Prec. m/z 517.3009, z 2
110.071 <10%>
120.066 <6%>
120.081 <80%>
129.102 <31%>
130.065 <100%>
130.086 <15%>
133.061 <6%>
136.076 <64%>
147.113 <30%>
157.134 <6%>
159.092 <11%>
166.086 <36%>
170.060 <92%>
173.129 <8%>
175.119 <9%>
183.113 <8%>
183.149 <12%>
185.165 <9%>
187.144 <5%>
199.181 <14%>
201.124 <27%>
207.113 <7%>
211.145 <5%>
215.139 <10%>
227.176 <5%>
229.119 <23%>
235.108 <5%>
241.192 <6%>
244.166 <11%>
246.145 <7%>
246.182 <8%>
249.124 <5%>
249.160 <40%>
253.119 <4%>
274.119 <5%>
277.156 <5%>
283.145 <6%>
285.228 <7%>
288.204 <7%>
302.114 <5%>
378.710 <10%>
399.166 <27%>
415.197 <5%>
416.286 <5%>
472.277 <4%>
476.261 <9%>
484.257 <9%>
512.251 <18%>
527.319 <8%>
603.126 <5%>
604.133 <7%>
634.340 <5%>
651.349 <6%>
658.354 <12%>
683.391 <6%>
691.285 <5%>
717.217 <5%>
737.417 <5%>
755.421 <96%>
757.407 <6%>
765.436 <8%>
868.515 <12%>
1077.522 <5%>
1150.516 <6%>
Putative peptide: KLGVELDLF (weak)
Assignments: 166.086 y1, 527.319 b5, 755.421 b7, 868.515 b8, 737.417 b7-H2O, 120.081 Imm-F

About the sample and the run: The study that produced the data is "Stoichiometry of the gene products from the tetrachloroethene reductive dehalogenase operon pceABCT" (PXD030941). Proteins were digested with trypsin. What were the spectra measured on? Orbitrap Exploris 480.